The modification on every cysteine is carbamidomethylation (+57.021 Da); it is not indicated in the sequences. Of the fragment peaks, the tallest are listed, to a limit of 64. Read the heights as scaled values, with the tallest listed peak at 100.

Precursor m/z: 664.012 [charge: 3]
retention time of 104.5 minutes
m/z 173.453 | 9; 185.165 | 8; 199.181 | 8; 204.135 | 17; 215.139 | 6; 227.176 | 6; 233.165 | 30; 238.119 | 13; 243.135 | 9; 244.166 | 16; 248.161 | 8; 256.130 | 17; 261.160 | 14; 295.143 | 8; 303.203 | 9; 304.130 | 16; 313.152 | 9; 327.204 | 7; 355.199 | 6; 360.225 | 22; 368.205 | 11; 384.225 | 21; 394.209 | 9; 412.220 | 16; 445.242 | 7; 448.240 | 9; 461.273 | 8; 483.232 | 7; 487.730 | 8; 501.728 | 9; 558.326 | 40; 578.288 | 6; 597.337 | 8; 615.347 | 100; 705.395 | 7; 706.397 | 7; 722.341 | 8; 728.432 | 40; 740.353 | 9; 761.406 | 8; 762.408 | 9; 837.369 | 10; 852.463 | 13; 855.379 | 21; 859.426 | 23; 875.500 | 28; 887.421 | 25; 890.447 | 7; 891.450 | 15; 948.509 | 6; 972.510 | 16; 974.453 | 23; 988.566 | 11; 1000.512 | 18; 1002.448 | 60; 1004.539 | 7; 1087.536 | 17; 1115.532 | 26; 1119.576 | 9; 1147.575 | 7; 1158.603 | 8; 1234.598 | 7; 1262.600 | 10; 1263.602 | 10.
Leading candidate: DPNRPMGSFIFLGPTGVGK (0.99)
Calculated monoisotopic mass: 1989.0142 Da
Source protein: Chaperone protein ClpB (clpB, Q8RHQ8)
Organism: Fusobacterium nucleatum
Measured neutral mass: 1989.014 Da
Fragment annotation: 204.14 is y2 +GK | 303.20 is y3 +V | 360.23 is y4 +G | 461.27 is y5 +T | 558.33 is y6 +P | 615.35 is y7 +G | 728.43 is y8 +L | 875.50 is y9 +F | 483.23 is b4 | 855.38 is b8 | 1002.45 is b9 +F | 501.73 is b9++ | 1115.53 is b10 +I | 1262.60 is b11 +F | 597.34 is y7-H2O | 837.37 is b8-H2O | 974.45 is a9 | 1087.54 is a10 | 1234.60 is a11 | 233.17 is int. FI-CO | 238.12 is int. GPT-H2O | 256.13 is int. GPT | 261.16 is int. FI | 313.15 is int. GPTG | 355.20 is int. PTGV | 368.21 is int. PNR | 412.22 is int. PTGVG | 1263.60 is b11 M+1

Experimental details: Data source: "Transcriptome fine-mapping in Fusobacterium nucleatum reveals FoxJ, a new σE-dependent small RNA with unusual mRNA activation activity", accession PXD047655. organism=Fusobacterium nucleatum subsp. nucleatum ATCC 23726. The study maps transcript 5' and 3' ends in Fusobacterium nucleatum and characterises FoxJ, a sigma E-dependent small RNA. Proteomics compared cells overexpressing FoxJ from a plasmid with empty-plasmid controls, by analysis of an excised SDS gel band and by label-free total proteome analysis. Recorded for this sample: strain: ATCC 23726; material: cells; genome: NZ_CP028109.1. The sample was digested using trypsin. How were the spectra acquired? On Orbitrap Fusion, using HCD.